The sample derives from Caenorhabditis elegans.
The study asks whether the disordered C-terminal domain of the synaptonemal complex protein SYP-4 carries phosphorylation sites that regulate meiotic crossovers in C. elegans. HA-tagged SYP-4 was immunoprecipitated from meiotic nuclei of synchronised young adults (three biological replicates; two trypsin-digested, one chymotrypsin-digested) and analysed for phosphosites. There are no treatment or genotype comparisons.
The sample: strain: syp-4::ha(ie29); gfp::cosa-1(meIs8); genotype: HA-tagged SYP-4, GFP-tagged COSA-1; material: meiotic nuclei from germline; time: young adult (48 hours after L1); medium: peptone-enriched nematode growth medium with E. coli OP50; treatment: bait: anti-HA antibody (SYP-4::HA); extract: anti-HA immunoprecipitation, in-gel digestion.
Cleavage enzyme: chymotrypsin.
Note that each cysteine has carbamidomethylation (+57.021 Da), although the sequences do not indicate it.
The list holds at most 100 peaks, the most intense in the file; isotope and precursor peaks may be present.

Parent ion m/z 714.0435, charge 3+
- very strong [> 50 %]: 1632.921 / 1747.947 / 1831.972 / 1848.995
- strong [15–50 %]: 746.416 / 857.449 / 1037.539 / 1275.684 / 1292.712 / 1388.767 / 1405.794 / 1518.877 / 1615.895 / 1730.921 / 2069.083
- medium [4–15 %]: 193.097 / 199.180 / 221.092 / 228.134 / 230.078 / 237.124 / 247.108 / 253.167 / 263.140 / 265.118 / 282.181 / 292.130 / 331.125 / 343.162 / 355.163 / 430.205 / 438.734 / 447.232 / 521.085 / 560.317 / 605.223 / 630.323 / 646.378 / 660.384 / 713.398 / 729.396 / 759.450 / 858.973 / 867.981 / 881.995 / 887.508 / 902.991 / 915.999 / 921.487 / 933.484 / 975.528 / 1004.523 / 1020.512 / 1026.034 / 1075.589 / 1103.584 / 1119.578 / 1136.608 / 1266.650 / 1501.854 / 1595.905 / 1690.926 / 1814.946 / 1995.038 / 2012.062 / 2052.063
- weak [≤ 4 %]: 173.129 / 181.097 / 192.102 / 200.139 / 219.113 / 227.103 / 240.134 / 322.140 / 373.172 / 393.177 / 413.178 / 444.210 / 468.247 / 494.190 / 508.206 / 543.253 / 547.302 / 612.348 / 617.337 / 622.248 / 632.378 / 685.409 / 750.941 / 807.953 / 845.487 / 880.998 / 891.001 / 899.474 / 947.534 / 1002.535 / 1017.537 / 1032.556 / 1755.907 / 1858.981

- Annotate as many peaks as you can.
  447.232  y4
560.317  y5 +I
746.416  y7 +VS
1037.539  y9 +YQ
1136.608  y10 +V
1292.712  y11 +R
1405.794  y12 +I
1518.877  y13 +I
1632.921  y14 +N
1747.947  y15 +D
1848.995  y16 +T
2012.062  y17 +Y
2069.083  y18 +G
292.130  b3 +AGY
393.177  b4 +T
508.206  b5 +D
622.248  b6 +N
1004.523  b9 +IIR
1103.584  b10 +V
1266.650  b11 +Y
430.205  y4-NH3
630.323  y6-NH3
729.396  y7-NH3
857.449  y8-NH3
1020.512  y9-NH3
1119.578  y10-NH3
1275.684  y11-NH3
1388.767  y12-NH3
1501.854  y13-NH3
750.941  y13-H2O++
1615.895  y14-NH3
807.953  y14-H2O++
1730.921  y15-NH3
915.999  y16-H2O++
1995.038  y17-NH3
2052.063  y18-NH3
1026.034  y18-H2O++
605.223  b6-NH3
1831.972  b16-H2O
1075.589  a10
193.097  internal GY-CO
200.139  internal NI-CO
221.092  internal GY
228.134  internal NI
230.078  internal DN
237.124  internal YT-CO
247.108  internal YT-H2O
263.140  internal VY
265.118  internal YT
322.140  internal GYT
331.125  internal TDN
343.162  internal DNI
444.210  internal TDNI
494.190  internal YTDN
547.302  internal RVYQ

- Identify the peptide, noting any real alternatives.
  #1 AGYTDNIIRVYQVSIRASN, 0.99